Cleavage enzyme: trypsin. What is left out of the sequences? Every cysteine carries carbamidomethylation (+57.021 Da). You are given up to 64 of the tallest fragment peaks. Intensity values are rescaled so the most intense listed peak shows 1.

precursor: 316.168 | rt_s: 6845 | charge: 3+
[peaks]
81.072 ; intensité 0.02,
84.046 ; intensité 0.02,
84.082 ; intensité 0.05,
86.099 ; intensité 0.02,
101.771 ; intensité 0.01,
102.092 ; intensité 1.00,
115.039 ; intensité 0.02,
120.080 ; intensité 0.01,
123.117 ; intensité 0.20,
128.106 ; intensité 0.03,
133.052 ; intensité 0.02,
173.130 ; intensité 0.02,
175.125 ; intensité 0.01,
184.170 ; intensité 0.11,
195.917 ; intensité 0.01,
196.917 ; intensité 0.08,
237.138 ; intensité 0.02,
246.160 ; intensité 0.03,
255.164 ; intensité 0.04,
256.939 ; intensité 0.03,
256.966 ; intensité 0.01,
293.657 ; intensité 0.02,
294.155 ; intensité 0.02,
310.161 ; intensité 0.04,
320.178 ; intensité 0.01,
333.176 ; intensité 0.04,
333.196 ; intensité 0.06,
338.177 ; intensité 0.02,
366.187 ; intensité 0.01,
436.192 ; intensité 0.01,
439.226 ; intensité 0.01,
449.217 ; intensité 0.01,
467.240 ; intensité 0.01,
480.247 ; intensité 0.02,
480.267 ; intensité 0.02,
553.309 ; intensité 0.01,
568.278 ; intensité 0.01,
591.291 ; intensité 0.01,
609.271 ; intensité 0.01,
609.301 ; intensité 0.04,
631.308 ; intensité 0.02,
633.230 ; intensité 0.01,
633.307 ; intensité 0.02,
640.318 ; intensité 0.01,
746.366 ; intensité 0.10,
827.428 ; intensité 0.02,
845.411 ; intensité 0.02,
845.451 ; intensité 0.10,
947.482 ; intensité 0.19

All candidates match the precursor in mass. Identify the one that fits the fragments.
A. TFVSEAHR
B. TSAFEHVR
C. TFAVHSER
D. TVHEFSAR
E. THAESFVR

D: TVHEFSAR. For the b and y ions, the match counts are 2 for A, 2 for B, 2 for C, 9 for D and 3 for E.

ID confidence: 0.90
Ions assigned:
  84.046 imm. E-H2O
  120.080 imm. F
  173.130 a2
  175.125 y1
  246.160 y2
  310.161 prec-H2O^3
  320.178 b3-H2O
  333.196 y3
  338.177 b3
  449.217 b4-H2O
  467.240 b4
  480.247 y4
  591.291 y5-H2O
  609.301 y5
  746.366 y6
  827.428 y7-H2O
  845.411 y7